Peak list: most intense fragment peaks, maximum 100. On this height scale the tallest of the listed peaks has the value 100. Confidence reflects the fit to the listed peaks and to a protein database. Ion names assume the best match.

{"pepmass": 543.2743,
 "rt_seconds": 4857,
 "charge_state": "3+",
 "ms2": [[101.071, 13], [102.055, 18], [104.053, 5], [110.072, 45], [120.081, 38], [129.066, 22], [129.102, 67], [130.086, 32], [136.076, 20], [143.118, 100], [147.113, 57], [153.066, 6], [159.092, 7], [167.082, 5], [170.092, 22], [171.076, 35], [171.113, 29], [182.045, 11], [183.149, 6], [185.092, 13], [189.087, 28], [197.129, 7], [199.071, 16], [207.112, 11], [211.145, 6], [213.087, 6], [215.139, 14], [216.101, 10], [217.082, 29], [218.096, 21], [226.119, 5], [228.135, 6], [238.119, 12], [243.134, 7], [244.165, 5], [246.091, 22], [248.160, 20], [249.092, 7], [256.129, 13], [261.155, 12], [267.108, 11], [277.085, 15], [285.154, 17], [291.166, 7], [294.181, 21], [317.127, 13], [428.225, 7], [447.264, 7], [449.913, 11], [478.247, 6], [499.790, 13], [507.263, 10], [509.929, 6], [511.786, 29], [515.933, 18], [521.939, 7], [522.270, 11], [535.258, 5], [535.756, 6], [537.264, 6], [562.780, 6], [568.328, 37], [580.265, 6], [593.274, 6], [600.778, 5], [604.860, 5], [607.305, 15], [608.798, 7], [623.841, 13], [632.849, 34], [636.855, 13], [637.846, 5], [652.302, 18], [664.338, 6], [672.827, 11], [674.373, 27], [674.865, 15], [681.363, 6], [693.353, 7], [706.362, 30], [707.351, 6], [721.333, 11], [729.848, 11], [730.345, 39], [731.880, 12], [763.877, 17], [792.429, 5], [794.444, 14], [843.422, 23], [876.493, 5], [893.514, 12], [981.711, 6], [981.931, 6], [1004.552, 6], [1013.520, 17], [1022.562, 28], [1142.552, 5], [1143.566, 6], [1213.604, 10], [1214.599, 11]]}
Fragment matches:
102.055  imm(E)
104.053  imm(M)
129.102  y1-H2O
130.086  y1-NH3
136.076  imm(Y)
147.113  y1
189.087  a2
199.071  b2-H2O
217.082  b2
261.155  y2
447.264  y7²⁺
507.263  y4-H2O
511.786  y8²⁺
521.939  prec-CH4SO³⁺
522.270  prec-CH4SO³⁺ isotope
537.264  prec-H2O³⁺
568.328  y9²⁺
623.841  y10-H2O²⁺
632.849  y10²⁺
664.338  y5-NH3
681.363  y5
706.362  y11²⁺
731.880  y12-CH4SO²⁺
763.877  y12²⁺
794.444  y6
876.493  y7-NH3
893.514  y7
1004.552  y8-H2O
1022.562  y8
Call: TDM[+15.9949]ELEVLRYTNK (prob. 99%)
Modified residues: oxidation on M3
Monoisotopic mass: 1626.7923 Da
Mass error: +5.4 ppm
Share of listed intensity explained: 37%
Species: Homo sapiens
Observed mass: 1626.801 Da
Residues the ladder does not order: R9-T11

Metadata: This one is from Homo sapiens. Proteolytic enzyme: trypsin. Fragmentation | HCD.